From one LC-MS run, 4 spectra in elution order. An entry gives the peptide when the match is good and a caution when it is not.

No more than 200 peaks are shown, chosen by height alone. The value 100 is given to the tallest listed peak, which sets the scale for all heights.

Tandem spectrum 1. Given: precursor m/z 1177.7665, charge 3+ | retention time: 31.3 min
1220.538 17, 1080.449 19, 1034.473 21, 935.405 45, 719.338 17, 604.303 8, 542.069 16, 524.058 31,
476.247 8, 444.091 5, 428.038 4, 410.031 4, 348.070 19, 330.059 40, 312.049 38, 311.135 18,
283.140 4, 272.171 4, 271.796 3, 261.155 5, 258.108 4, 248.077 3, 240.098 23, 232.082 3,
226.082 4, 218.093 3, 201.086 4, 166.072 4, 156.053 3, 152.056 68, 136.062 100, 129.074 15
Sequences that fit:
- EQAEM(+15.99)DDADNS(+79.97)EKS(+79.97)VNEENGEVSEDQSQNK [90%]
Assigned peaks: b2-H2O at 240.098; b2 at 258.108; y2 at 261.155; b3-H2O at 311.135; y4 at 476.247; y5 at 604.303; y8 at 935.405; y9 at 1034.473; y11 at 1220.538

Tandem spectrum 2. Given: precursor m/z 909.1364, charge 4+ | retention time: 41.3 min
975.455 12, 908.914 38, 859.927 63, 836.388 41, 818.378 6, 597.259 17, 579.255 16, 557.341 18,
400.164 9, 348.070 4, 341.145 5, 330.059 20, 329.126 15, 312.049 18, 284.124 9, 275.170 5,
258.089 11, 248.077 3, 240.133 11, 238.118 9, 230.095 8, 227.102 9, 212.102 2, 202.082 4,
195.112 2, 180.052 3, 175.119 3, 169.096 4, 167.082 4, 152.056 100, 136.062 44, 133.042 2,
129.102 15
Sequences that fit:
- GGPEGGAAPAAPC(+57.02)AAGSGPADTEM(+15.99)EEVFDHGS(+79.97)PGKQK [50%]
- GGPEGGAAPAAPC(+57.02)AAGS(+79.97)GPADTEM(+15.99)EEVFDHGSPGKQK [5%]
The fragments leave the site open.
Assigned peaks (first sequence): y1-H2O at 129.102; Imm-C(cam) at 133.042; internal GSG at 202.082; b3 at 212.102; internal AAP at 240.133; y2 at 275.170; internal GPE at 284.124; internal APC(+57.02) at 329.126; b4 at 341.145; internal AAPC(+57.02) at 400.164; y5 at 557.341; b8-H2O at 579.255; b8 at 597.259; b11-H2O at 818.378; b11 at 836.388

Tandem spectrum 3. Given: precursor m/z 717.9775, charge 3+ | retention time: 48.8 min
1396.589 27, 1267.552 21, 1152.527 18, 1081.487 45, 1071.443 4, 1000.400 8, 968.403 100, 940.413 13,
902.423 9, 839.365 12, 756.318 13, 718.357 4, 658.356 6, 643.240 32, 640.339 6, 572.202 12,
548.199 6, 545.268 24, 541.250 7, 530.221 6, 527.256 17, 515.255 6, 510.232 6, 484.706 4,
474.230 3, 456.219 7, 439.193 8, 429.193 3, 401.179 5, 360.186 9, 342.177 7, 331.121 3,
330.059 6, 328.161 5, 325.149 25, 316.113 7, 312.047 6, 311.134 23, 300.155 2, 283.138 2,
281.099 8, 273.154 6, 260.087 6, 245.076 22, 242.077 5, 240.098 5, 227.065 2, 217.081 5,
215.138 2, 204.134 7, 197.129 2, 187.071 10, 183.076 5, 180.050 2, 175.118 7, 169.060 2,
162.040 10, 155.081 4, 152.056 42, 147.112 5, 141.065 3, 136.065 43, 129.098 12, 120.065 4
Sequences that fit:
- (-17.03)-QAQQERDELADEIANSS(+79.97)GK [85%]
- (-17.03)-QAQQERDELADEIANS(+79.97)SGK [15%]
The fragments leave the site open.
From protein: Myosin-9 (Myh9, Q8VDD5) | Position in protein: 1698-1716
Assigned peaks (first sequence): y1 at 147.112; a2 at 155.081; b2 at 183.076; internal AD at 187.071; y2 at 204.134; internal DE-CO at 217.081; internal DE-H2O at 227.065; internal DE at 245.076; y3-H3PO4 at 273.154; a3 at 283.138; internal LAD at 300.155; b3 at 311.134; internal ADE at 316.113; internal AQQ at 328.161; y4-H3PO4 at 360.186; internal ERD at 401.179; b4 at 439.193; y5-H3PO4 at 474.230; b8²⁺ at 484.706; internal ERDE at 530.221; b9²⁺ at 541.250; y6-H3PO4 at 545.268; y5 at 572.202; y6 at 643.240; y7-H3PO4 at 658.356; y7 at 756.318; b7 at 839.365; y9-H3PO4 at 902.423; a8 at 940.413; b8 at 968.403; y9 at 1000.400; y10 at 1071.443; b9 at 1081.487; b10 at 1152.527; b11 at 1267.552; b12 at 1396.589

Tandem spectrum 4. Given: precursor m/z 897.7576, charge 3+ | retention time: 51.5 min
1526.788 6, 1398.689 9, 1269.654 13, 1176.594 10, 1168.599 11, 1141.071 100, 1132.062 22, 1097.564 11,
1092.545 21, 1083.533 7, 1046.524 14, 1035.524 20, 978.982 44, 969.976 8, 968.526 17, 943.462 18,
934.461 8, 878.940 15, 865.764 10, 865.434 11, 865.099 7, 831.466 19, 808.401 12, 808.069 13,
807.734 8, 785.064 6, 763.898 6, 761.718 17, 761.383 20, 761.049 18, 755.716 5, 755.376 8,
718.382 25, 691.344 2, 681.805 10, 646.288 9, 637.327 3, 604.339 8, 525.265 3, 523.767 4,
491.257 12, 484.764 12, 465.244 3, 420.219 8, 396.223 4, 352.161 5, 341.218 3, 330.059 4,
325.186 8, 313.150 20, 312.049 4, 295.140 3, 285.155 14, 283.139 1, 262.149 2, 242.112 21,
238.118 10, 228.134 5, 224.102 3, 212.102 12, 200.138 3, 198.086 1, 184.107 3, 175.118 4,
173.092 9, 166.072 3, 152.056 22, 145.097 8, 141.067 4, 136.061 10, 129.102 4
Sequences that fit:
- TAS(+79.97)APNLAETEKETAEHLNLAGTSR [95%]
From protein: Liprin-beta-1 (Ppfibp1, Q8C8U0) | Position in protein: 498-522
Assigned peaks: a2 at 145.097; b2 at 173.092; y1 at 175.118; internal PN-CO at 184.107; internal NL-CO at 200.138; internal PN at 212.102; internal NL at 228.134; b3-H3PO4 at 242.112; y2 at 262.149; internal APN at 283.139; b4-H3PO4 at 313.150; internal PNL at 325.186; internal LNL at 341.218; internal APNL at 396.223; y4 at 420.219; y9²⁺ at 484.764; y5 at 491.257; internal PNLAE at 525.265; y6 at 604.339; b7-H3PO4 at 637.327; y7 at 718.382; y14²⁺ at 763.898; y8 at 831.466; prec-H3PO4³⁺ at 865.099; prec-H3PO4³⁺ iso1 at 865.434; prec-H3PO4³⁺ iso2 at 865.764; y16²⁺ at 878.940; y17-H2O²⁺ at 934.461; y17²⁺ at 943.462; y9 at 968.526; y18-H2O²⁺ at 969.976; y18²⁺ at 978.982; y19²⁺ at 1035.524; y20-H2O²⁺ at 1083.533; y20²⁺ at 1092.545; y10 at 1097.564; y21-H2O²⁺ at 1132.062; y21²⁺ at 1141.071; y11 at 1168.599; y22²⁺ at 1176.594; y12 at 1269.654; y13 at 1398.689; y14 at 1526.788

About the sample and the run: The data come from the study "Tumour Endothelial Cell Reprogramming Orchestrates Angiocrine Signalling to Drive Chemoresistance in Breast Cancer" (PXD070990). Taxon: Mus musculus. The study asks how doxorubicin-induced reprogramming of tumour endothelial cells alters angiocrine signalling and promotes chemoresistance in the MMTV-PyMT mouse breast cancer model. For phosphoproteomics, MMTV-PyMT tumour-derived cancer cells were primed with conditioned media from tumour endothelial cells treated with vehicle or doxorubicin, then treated with vehicle (PBS) or doxorubicin for 45 minutes or 2 days. Cells lysed in 8 M urea, reduced, alkylated, trypsin-bead digested, C18 desalted; phosphopeptides enriched with TiO2; label-free LC-MS/MS on Q Exactive, Mascot search, Pescal quantification. Sample conditions: strain: MMTV-PyMT tumour-derived cancer cells; material: cultured tumour epithelial cells; time: 2 days; extract: phosphopeptides (TiO2 enrichment). Protein digestion was performed with trypsin. Note that the instrument was Q Exactive.